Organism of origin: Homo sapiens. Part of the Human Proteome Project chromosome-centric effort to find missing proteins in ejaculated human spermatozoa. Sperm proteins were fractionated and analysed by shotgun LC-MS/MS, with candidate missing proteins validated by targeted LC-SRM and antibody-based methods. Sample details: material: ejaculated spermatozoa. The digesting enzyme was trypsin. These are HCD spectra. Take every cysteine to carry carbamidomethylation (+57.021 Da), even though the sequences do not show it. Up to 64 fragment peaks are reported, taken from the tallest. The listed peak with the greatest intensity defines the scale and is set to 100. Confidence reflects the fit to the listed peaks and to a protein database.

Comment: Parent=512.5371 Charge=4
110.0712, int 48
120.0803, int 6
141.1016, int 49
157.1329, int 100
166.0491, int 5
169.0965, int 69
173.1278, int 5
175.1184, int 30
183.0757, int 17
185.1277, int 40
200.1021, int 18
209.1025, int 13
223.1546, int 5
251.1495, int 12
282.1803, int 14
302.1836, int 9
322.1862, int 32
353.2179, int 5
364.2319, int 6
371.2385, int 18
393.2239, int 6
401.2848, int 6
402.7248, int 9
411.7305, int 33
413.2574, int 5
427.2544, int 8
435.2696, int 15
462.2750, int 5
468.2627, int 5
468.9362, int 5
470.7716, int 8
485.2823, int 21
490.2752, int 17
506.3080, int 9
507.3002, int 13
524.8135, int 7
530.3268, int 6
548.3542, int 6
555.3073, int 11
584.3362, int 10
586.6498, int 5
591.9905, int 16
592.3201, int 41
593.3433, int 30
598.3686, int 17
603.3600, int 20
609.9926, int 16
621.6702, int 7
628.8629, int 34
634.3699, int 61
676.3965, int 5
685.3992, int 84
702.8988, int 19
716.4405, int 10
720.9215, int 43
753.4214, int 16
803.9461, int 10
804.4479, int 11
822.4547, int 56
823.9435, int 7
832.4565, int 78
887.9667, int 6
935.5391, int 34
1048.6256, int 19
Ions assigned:
y1 +R 175.12
y3 +LL 401.28
y4 +E 530.33
y10^2+ 634.37
y11^2+ +H 702.90
y11^3+ 468.94
y12^2+ +T 753.42
y13^2+ +T 803.95
y14^2+ +G 832.46
y14^3+ 555.31
y16^3+ +AQ 621.67
b2 +AL 185.13
y15-NH3^2+ 887.97
a2 157.13
H immonium 110.07
y13^2+ isotope 804.45
Possible sequences:
1. ALAQGTTHPLRELEELLR: 99%
Elemental formula: C89H151N27O28; Monoisotopic mass: 2046.1222 Da; Precursor error: -1.4 ppm; Explained intensity: 34%; From protein: BTB/POZ domain-containing protein 16 (BTBD16, Q32M84); Protein positions: 111-128